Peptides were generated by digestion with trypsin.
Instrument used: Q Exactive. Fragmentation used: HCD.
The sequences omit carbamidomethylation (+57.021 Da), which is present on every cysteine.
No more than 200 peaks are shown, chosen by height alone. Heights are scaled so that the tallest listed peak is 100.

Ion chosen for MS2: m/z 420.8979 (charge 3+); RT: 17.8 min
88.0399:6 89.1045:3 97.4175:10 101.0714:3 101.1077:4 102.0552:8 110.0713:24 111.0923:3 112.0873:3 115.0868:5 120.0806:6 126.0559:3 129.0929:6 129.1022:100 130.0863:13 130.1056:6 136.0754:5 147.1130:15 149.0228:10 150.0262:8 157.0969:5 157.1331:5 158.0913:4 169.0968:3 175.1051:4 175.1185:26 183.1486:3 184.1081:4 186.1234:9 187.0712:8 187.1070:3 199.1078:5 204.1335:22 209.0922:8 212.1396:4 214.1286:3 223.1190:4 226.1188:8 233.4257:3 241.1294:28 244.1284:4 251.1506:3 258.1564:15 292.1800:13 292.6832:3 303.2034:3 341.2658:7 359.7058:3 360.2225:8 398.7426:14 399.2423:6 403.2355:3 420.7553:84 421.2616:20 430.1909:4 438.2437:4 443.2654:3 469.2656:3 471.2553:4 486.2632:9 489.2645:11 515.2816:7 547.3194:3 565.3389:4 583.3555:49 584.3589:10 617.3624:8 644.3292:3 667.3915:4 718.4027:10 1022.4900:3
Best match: DKDALTKEGVGK
Match confidence: 99%
Other contenders: none found
Precursor mass error: -0.2 ppm; Matched intensity: 35%; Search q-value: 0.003; Observed mass: 1259.672 Da
Assignments: 129.1022 -> y1-H2O; 204.1335 -> y2; 147.1130 -> y1; 130.0863 -> y1-NH3; 489.2645 -> y5; 718.4027 -> y7; 186.1234 -> y2-H2O; 102.0552 -> Imm-E; 360.2225 -> y4; 226.1188 -> b2-H2O; 617.3624 -> y6; 88.0399 -> a1; 130.1056 -> y1-H2O isotope; 101.1077 -> Imm-K; 430.1909 -> b4; 471.2553 -> y5-H2O; 244.1284 -> b2; 359.7058 -> y7 2+; 303.2034 -> y3; 187.1070 -> y2-NH3; 644.3292 -> b6